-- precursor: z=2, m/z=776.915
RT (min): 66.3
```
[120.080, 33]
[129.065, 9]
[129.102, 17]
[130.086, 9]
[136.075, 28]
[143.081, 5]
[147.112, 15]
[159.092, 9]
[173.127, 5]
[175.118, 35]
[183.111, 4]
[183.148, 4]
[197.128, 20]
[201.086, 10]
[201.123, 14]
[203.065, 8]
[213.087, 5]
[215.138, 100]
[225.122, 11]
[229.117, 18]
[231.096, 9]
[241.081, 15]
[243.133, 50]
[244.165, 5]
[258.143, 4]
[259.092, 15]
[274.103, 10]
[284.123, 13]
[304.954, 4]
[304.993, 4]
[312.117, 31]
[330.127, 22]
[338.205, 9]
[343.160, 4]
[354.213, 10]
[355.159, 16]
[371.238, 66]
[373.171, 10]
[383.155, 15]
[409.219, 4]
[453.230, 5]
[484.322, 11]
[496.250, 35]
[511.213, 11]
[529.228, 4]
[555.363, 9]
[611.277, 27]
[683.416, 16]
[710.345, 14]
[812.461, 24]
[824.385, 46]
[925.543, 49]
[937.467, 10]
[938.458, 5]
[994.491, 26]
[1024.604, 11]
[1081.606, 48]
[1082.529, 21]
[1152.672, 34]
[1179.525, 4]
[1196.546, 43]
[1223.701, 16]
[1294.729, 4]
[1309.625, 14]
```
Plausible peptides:
* EEAAAGVLEQAIPVR (99%)
Formula: C67H113N19O23
Monoisotopic mass: 1551.8257 Da
Matched intensity: 35%
Backbone bonds with an ion: 11 of 14
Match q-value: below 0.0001
Species: Mus musculus
Observed mass: 1551.815 Da
Fragment assignments: 175.118 -> y1; 231.096 -> a2; 241.081 -> b2-H2O; 259.092 -> b2; 312.117 -> b3-H2O; 330.127 -> b3; 343.160 -> internal-EAAA; 354.213 -> y3-NH3; 371.238 -> y3; 383.155 -> b4-H2O; 484.322 -> y4; 511.213 -> b6-H2O; 529.228 -> b6; 555.363 -> y5; 683.416 -> y6; 812.461 -> y7; 925.543 -> y8; 1024.604 -> y9; 1152.672 -> y11; 1223.701 -> y12; 1294.729 -> y13
Likely also present: ELLDSGINVDSSFR, charge 2, m/z 776.38; its peaks: 243.133 -> b2; 409.219 -> y3; 496.250 -> y4; 611.277 -> y5; 710.345 -> y6; 824.385 -> y7; 937.467 -> y8; 994.491 -> y9; 1196.546 -> y11; 1309.625 -> y12

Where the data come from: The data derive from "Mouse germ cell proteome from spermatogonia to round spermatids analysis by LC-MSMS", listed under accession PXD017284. The origin of the sample is Mus musculus. Experimental condition: material: male germ cells; fraction: fraction 1. The proteins had been digested by trypsin. Fragmentation: HCD; instrument: Q Exactive HF.